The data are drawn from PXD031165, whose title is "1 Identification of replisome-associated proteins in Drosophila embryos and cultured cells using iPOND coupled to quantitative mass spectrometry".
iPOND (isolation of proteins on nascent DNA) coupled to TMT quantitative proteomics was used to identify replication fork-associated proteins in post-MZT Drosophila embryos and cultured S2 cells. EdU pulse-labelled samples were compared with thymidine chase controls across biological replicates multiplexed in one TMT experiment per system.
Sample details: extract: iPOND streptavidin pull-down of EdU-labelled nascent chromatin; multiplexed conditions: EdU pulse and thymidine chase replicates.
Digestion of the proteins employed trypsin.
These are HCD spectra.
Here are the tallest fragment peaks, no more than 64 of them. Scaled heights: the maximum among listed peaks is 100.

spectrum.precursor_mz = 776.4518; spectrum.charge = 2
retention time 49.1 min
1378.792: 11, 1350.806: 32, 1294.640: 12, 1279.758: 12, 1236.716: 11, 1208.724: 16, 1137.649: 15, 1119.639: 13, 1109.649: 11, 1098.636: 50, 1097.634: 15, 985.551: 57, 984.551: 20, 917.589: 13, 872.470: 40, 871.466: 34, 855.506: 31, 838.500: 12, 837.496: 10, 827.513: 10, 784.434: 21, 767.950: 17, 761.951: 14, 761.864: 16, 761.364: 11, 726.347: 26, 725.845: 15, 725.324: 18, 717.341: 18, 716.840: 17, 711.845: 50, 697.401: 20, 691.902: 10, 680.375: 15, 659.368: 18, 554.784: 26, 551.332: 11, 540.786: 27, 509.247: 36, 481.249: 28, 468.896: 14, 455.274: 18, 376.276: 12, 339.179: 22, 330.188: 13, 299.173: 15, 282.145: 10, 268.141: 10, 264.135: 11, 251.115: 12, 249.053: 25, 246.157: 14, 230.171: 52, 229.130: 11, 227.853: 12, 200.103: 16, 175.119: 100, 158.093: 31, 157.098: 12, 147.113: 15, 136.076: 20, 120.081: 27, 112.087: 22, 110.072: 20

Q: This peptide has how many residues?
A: Number of residues: 15.

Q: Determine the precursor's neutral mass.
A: The calculation (m/z − 1.00728) × 2 returns 1550.889 Da.

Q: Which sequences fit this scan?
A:
#1 VAQRLLSSPPSVAAR (99%)

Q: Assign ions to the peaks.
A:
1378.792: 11 none, 1350.806: 32 none, 1294.640: 12 none, 1279.758: 12 none, 1236.716: 11 y(12)-NH3, 1208.724: 16 none, 1137.649: 15 none, 1119.639: 13 none, 1109.649: 11 none, 1098.636: 50 none, 1097.634: 15 y(11), 985.551: 57 none, 984.551: 20 y(10), 917.589: 13 none, 872.470: 40 none, 871.466: 34 y(9), 855.506: 31 b(8), 838.500: 12 none, 837.496: 10 b(8)-H2O, 827.513: 10 a(8), 784.434: 21 y(8), 767.950: 17 none, 761.951: 14 none, 761.864: 16 none, 761.364: 11 none, 726.347: 26 none, 725.845: 15 none, 725.324: 18 none, 717.341: 18 none, 716.840: 17 none, 711.845: 50 none, 697.401: 20 y(7), 691.902: 10 none, 680.375: 15 y(7)-NH3, 659.368: 18 none, 554.784: 26 none, 551.332: 11 b(5)-NH3, 540.786: 27 none, 509.247: 36 none, 481.249: 28 none, 468.896: 14 none, 455.274: 18 b(4), 376.276: 12 none, 339.179: 22 none, 330.188: 13 none, 299.173: 15 b(3), 282.145: 10 b(3)-NH3, 268.141: 10 none, 264.135: 11 none, 251.115: 12 none, 249.053: 25 none, 246.157: 14 y(2), 230.171: 52 none, 229.130: 11 y(2)-NH3, 227.853: 12 none, 200.103: 16 none, 175.119: 100 y(1), 158.093: 31 y(1)-NH3, 157.098: 12 none, 147.113: 15 none, 136.076: 20 none, 120.081: 27 none, 112.087: 22 imm. R-NH3, 110.072: 20 none

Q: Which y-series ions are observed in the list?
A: y1, y2, y7, y8, y9, y10 and y11.

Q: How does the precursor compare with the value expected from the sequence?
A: Taking 776.4519 as the calculated m/z, the error equals -0.1 ppm.

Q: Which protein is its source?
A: Mitochondrial-processing peptidase subunit alpha (Mppa, Q7K3W2), residues 510 to 524.